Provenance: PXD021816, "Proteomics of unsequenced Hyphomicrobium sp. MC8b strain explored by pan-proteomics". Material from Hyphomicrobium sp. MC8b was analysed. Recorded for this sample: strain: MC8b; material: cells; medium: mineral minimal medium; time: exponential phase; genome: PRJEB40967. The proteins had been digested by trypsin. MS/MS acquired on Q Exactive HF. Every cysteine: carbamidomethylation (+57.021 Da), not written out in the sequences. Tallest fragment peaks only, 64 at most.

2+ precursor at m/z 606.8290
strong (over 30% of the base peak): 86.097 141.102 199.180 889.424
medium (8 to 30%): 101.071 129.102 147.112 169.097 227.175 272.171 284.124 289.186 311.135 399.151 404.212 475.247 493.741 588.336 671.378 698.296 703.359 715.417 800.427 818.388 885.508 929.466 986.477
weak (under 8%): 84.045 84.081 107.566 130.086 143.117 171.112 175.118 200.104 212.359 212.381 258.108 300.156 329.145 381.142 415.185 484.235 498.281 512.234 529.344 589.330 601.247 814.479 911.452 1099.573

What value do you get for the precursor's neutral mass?
1211.643 Da. Working: subtract the proton mass 1.00728 from the m/z, then multiply by 2.

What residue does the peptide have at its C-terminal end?
K (lysine).

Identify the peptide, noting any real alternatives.
#1 IIPADDLADAAK - confident

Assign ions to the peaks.
imm. K-NH3 (84.081) | imm. L/I (86.097) | y1-H2O+ (129.102) | y1-NH3+ (130.086) | PA-CO internal (141.102) | y1+ (147.112) | PA internal (169.097) | a2+ (199.180) | b2+ (227.175) | ADA internal (258.108) | PAD internal (284.124) | y3+ (289.186) | DLA internal (300.156) | ADAA internal (329.145) | PADD internal (399.151) | y4+ (404.212) | ADDL internal (415.185) | y5+ (475.247) | y10++ (493.741) | PADDL internal (512.234) | y6+ (588.336) | y7+ (703.359) | y8+ (818.388) | y9+ (889.424) | y10+ (986.477)

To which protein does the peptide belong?
Succinate--CoA ligase [ADP-forming] subunit beta (sucC, A0A1I7NSH0, Hyphomicrobium facile), residues 378 to 389 (shared; other genes: 1).

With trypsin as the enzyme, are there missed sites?
Missed cleavages: none.